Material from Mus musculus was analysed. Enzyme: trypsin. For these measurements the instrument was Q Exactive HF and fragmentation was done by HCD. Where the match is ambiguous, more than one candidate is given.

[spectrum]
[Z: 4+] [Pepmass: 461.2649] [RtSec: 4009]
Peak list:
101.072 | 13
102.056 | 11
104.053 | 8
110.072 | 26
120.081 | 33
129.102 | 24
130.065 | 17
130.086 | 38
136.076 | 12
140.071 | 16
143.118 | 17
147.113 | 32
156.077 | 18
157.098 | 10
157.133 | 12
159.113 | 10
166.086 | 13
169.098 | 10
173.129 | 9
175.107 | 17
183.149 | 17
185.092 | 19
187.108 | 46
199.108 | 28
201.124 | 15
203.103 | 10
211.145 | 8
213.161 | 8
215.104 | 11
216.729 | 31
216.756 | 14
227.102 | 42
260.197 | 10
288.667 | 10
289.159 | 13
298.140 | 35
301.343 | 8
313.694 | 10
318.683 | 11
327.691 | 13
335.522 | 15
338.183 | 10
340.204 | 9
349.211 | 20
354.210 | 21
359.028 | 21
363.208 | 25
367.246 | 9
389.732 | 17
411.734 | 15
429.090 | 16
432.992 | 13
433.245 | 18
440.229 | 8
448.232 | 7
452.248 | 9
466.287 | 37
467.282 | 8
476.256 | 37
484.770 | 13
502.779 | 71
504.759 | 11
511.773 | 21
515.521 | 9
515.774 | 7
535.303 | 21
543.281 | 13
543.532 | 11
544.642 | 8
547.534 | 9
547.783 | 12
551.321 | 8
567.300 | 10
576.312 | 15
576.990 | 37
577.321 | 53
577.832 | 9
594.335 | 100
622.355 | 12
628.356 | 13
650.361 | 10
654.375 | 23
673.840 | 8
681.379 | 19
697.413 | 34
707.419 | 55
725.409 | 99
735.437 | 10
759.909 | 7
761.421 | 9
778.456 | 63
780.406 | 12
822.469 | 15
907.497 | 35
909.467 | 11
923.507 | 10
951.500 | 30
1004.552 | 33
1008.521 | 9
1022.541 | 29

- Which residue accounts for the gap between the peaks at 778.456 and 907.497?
  Gap: 129.041 | Match: glutamate (E) | Residue mass: 129.043

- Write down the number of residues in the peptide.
  15 residues in total.

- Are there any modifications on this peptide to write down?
  No.

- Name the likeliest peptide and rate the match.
  1) IPIRWTAPEAIQYRK (0.99)

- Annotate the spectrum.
  594.335 y4+
725.409 internal PIRWTA
502.779 y8++
778.456 y6+
707.419 y5+
577.321 y14+++ iso1
130.086 y1-NH3+
576.990 y14+++
298.140 internal APE
907.497 y7+
1004.552 y8+
147.113 y1+
129.102 y1-H2O+
654.375 internal PIRWT
354.210 y5++
433.245 y14++++ iso1
389.732 y6++
183.149 a2+
335.522 y8+++
432.992 y14++++
289.159 y4-NH3++
101.072 imm. Q
136.076 imm. Y
102.056 imm. E
367.246 internal PIR
211.145 b2+
544.642 y13+++
759.909 y12++
448.232 internal QYR
Likely interfering peptide: VSLAVSAFK (2+, m/z 461.27): b2+ 187.108, y4+ 452.248, y5+ 551.321, y6+ 622.355, y7+ 735.437, y8+ 822.469